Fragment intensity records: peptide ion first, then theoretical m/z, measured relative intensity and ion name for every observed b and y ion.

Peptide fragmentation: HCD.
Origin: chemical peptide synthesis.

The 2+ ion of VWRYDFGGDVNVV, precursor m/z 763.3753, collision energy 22
(1408.664 0.015) "b12"
(1309.596 0.204) "b11"
(1240.596 0.017) "y11"
(1195.553 0.171) "b10"
(1096.485 0.112) "b9"
(981.458 0.019) "b8"
(924.436 0.027) "b7"
(867.415 0.053) "b6"
(806.404 0.012) "y8"
(720.346 0.050) "b5"
(713.841 0.009) "y12 2+"
(704.836 1.000) "b12 2+"
(659.336 0.013) "y7"
(655.302 0.985) "b11 2+"
(605.319 0.010) "b4"
(598.280 0.155) "b10 2+"
(548.746 0.093) "b9 2+"
(442.256 0.037) "b3"
(430.266 0.011) "y4"
(331.198 0.070) "y3"
(286.155 0.026) "b2"
(217.155 0.106) "y2"
(118.086 0.013) "y1"

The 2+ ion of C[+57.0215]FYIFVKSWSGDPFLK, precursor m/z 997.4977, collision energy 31
(1410.742 0.153) "y12"
(1263.673 0.147) "y11"
(1164.605 0.346) "y10"
(1036.510 0.303) "y9"
(949.478 0.124) "y8"
(830.391 0.101) "b6"
(763.398 0.086) "y7"
(731.322 0.089) "b5"
(584.254 0.124) "b4"
(504.318 1.000) "y4"
(471.170 0.896) "b3"
(308.106 0.653) "b2"
(260.197 0.159) "y2"
(147.113 0.105) "y1"

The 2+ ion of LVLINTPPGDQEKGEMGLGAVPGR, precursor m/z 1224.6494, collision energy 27
(1895.928 0.038) "y19"
(1794.880 0.408) "y18"
(1722.873 0.030) "b16"
(1697.828 0.083) "y17"
(1600.775 0.041) "y16"
(1591.833 0.033) "b15"
(1428.726 0.139) "y14"
(1171.625 0.065) "y12"
(1118.573 0.152) "y22 2+"
(1062.031 0.143) "y21 2+"
(1043.530 0.101) "y11"
(1020.572 0.047) "b10"
(1005.489 0.168) "y20 2+"
(948.468 0.158) "y19 2+"
(897.944 1.000) "y18 2+"
(857.466 0.100) "y9"
(726.426 0.071) "y8"
(654.419 0.168) "b6"
(556.320 0.066) "y6"
(553.371 0.035) "b5"
(439.328 0.041) "b4"
(428.262 0.112) "y4"
(329.193 0.461) "y3"
(326.244 0.220) "b3"
(213.160 0.140) "b2"
(175.119 0.032) "y1"

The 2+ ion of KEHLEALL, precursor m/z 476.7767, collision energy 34
(821.452 0.304) "b7"
(708.367 1.000) "b6"
(637.330 0.203) "b5"
(508.288 0.139) "b4"
(445.266 0.022) "y4"
(411.229 0.268) "b7 2+"
(395.204 0.167) "b3"
(354.687 0.796) "b6 2+"
(319.169 0.330) "b5 2+"
(316.223 0.014) "y3"
(258.145 0.048) "b2"
(254.648 0.020) "b4 2+"
(245.186 0.289) "y2"
(132.102 0.683) "y1"

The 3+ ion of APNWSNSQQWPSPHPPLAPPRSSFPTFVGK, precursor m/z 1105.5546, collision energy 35
(1697.937 0.824) "y16"
(1600.885 0.190) "y15"
(1573.783 0.159) "y28 2+"
(1423.722 0.138) "y26 2+"
(1390.748 0.164) "y13"
(1380.206 0.161) "y25 2+"
(1323.185 0.152) "y24 2+"
(1319.711 0.591) "y12"
(1199.523 0.194) "b10"
(1058.571 0.471) "y20 2+"
(966.528 0.162) "y18 2+"
(849.472 1.000) "y16 2+"
(800.946 0.162) "y15 2+"
(648.372 0.233) "y6"
(303.203 0.149) "y3"
(283.140 0.234) "b3"
(204.134 0.498) "y2"
(169.097 0.235) "b2"
(147.113 0.196) "y1"